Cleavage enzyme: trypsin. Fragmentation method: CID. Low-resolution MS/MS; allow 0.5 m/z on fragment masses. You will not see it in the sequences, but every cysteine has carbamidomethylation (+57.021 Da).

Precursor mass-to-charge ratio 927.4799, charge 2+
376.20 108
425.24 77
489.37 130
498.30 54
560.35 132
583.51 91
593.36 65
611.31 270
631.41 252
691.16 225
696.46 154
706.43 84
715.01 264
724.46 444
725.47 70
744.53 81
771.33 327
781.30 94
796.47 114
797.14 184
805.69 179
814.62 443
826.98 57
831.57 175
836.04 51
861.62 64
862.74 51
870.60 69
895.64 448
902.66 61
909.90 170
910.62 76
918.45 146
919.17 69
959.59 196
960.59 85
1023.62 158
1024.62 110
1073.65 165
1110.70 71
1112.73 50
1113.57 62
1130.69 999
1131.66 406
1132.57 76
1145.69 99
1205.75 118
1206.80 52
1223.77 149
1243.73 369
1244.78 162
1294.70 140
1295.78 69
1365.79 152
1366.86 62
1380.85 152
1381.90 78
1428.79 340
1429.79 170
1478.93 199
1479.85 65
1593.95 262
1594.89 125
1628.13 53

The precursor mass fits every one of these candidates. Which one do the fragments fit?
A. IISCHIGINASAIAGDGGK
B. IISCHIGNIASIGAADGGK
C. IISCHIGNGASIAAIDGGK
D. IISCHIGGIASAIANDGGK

C, IISCHIGNGASIAAIDGGK. Matching the b and y ions to the spectrum gives 18 for A, 19 for B, 29 for C and 16 for D.

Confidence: firm
Labelled peaks: y13 (1130.69), b8 (895.64), b6 (724.46), y17++ (814.62), y13 isotope (1131.66), y14 (1243.73), y16++ (771.33), b5 (611.31), b16 (1593.95), y7 (631.41), y15++ (691.16), b15 (1478.93), y11 (959.59), y17-H2O++ (805.69), y9 (831.57), y12 (1073.65), y14 isotope (1244.78), b10 (1023.62), a6 (696.46), y15 (1380.85), b14 (1365.79), b12 (1223.77), parent-H2O++ (918.45), b13 (1294.70), y6 (560.35), y5 (489.37), b16 isotope (1594.89), b12-H2O (1205.75), b10 isotope (1024.62), y4 (376.20), y11 isotope (960.59), b6-H2O (706.43), y8 (744.53), y15 isotope (1381.90), b11 (1110.70), b6 isotope (725.47), b13 isotope (1295.78), b5-H2O (593.36), b15 isotope (1479.85), y13-NH3 (1113.57), b14 isotope (1366.86), y10 (902.66), y13-H2O (1112.73)